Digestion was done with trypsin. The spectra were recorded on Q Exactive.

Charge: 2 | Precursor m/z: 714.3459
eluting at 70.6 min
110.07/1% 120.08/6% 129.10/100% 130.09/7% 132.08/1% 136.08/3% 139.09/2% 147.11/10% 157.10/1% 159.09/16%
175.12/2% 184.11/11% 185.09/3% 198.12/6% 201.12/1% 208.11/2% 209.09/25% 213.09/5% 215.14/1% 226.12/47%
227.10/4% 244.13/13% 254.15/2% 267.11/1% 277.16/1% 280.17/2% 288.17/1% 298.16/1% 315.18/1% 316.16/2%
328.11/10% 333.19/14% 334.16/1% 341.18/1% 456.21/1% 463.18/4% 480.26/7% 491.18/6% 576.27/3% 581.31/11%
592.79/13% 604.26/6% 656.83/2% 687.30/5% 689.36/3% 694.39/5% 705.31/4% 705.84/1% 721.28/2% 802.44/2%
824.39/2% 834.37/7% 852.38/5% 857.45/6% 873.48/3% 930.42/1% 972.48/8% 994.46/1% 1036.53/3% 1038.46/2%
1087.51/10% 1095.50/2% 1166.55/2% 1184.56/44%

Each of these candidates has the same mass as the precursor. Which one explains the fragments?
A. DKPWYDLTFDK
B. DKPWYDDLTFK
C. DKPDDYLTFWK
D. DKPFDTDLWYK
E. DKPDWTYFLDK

C, which is DKPDDYLTFWK. Series b and y, matched ions: 8 for A, 7 for B, 15 for C, 7 for D and 10 for E.

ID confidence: high, 99%
Fragment matches: immonium F = 120.08; y1-H2O+ = 129.10; y1-NH3+ = 130.09; immonium Y = 136.08; y1+ = 147.11; immonium W = 159.09; internal PD-CO = 185.09; internal PD = 213.09; internal LT = 215.14; b2-H2O+ = 226.12; b2-NH3+ = 227.10; b2+ = 244.13; internal YL = 277.16; y2-H2O+ = 315.18; y2-NH3+ = 316.16; internal PDD = 328.11; y2+ = 333.19; internal FW = 334.16; b3+ = 341.18; b4+ = 456.21; y3+ = 480.26; internal PDDY = 491.18; y4+ = 581.31; y9++ = 592.79; internal PDDYL = 604.26; y10++ = 656.83; y5+ = 694.39; internal PDDYLT = 705.31; parent-NH3++ = 705.84; y6+ = 857.45; b8-H2O+ = 930.42; y7+ = 972.48; y8+ = 1087.51; b9+ = 1095.50; y9-H2O+ = 1166.55; y9+ = 1184.56